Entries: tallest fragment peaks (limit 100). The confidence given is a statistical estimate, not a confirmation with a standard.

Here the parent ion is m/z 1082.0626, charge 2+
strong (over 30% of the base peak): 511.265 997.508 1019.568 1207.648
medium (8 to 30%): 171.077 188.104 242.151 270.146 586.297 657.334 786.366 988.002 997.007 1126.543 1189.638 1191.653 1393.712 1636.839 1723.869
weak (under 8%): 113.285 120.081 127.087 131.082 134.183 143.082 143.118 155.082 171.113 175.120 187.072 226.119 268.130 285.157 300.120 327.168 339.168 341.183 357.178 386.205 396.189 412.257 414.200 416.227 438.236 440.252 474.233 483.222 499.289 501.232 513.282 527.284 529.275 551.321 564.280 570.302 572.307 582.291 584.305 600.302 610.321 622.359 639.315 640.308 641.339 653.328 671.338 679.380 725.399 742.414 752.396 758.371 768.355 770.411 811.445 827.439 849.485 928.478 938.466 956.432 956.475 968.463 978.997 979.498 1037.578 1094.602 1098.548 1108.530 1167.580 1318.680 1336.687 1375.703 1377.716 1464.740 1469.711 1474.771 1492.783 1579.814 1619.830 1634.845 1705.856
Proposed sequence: GLP[Oxidation]GVSGSVGEP[Oxidation]GPLGIAGP[Oxidation]P[Oxidation]GAR (prob. 0.60); GLP[Oxidation]GVSGSVGEP[Oxidation]GP[Oxidation]LGIAGPP[Oxidation]GAR (prob. 0.10); other (prob. 0.30)
Too few site-determining ions to place the modification firmly.
Neutral mass: 2162.111 Da
Marked peaks for the leading candidate: 175.120 [y1 +R], 416.227 [y4 +P[Oxidation]GA], 529.275 [y5 +P[Oxidation]], 586.297 [y6 +G], 657.334 [y7 +A], 1037.578 [y11], 1094.602 [y12 +G], 1207.648 [y13 +P[Oxidation]], 1492.783 [y16 +VGE], 1579.814 [y17 +S], 1636.839 [y18 +G], 1723.869 [y19 +S], 997.007 [y22^2+ +P[Oxidation]GV], 171.113 [b2 +GL], 341.183 [b4 +P[Oxidation]G], 440.252 [b5 +V], 527.284 [b6 +S], 584.305 [b7 +G], 671.338 [b8 +S], 770.411 [b9 +V], 956.475 [b11 +GE], 1126.543 [b13 +P[Oxidation]G], 1336.687 [b15 +PL], 1393.712 [b16 +G], 1634.845 [b19 +IAG], 640.308 [y7-17], 1474.771 [y16-18], 1705.856 [y19-18], 988.002 [y22-18^2+], 653.328 [b8-18], 752.396 [b9-18], 938.466 [b11-18], 1108.530 [b13-18], 1318.680 [b15-18], 1375.703 [b16-18], 143.118 [a2], 412.257 [a5], 499.289 [a6], 742.414 [a9], 928.478 [a11], 1098.548 [a13], 242.151 [internal GIA], 268.130 [internal P[Oxidation]GP], 270.146 [internal P[Oxidation]GV], 300.120 [internal GEP[Oxidation]], 357.178 [internal P[Oxidation]GVS], 414.200 [internal P[Oxidation]GVSG], 438.236 [internal P[Oxidation]GPLG], 501.232 [internal P[Oxidation]GVSGS], 551.321 [internal P[Oxidation]GPLGI], 997.508 [y22^2+ iso1]

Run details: Sample conditions: organism: Panthera leo; material: bone; setting: modern museum specimen; extract: ammonium bicarbonate extraction, trypsin digestion. The peptides result from digestion with trypsin. The fragmentation method was HCD, and the measurements were made on Orbitrap Exploris 480.